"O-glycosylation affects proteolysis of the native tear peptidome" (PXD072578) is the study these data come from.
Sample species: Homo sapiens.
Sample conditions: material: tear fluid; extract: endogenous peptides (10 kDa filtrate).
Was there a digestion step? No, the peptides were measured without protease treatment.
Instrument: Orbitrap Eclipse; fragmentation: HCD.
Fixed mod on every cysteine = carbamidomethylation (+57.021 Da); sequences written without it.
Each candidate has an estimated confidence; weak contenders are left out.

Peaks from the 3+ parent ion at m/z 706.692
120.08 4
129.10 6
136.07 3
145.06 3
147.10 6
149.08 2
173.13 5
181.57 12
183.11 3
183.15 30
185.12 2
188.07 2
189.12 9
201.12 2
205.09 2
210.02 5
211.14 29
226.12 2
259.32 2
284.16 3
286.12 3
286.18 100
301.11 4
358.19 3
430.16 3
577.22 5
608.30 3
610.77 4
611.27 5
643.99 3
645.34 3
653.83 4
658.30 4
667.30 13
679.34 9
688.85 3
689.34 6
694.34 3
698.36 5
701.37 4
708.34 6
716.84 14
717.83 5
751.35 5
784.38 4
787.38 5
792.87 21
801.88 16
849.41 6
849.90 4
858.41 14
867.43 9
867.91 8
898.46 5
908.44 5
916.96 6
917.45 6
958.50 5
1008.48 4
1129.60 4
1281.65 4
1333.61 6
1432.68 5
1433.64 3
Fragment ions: y2 +LG at 189.12 | y3 +P at 286.18 | b2 +SG at 145.06 | b6 at 577.22 | b13++ at 610.77 | b14 +L at 1333.61 | b14++ at 667.30 | b15 +V at 1432.68 | b15++ at 716.84 | b18++ +STL at 867.43 | b19++ +V at 916.96 | b4-H2O at 301.11 | b5-H2O at 430.16 | b14-H2O++ at 658.30 | b15-NH3++ at 708.34 | b16-H2O++ at 751.35 | b17-H2O++ at 801.88 | b18-H2O++ at 858.41 | b19-NH3++ at 908.44 | b13++ iso1 at 611.27
Peptide: SGSSEEQGGSSRALVSTLVPLG
Probability: 90%
Monoisotopic mass: 2117.0600 Da
Matched intensity: 48%
Bonds covered: 8 of 21
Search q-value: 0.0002
Protein's organism: Homo sapiens
Measured neutral mass: 2117.054 Da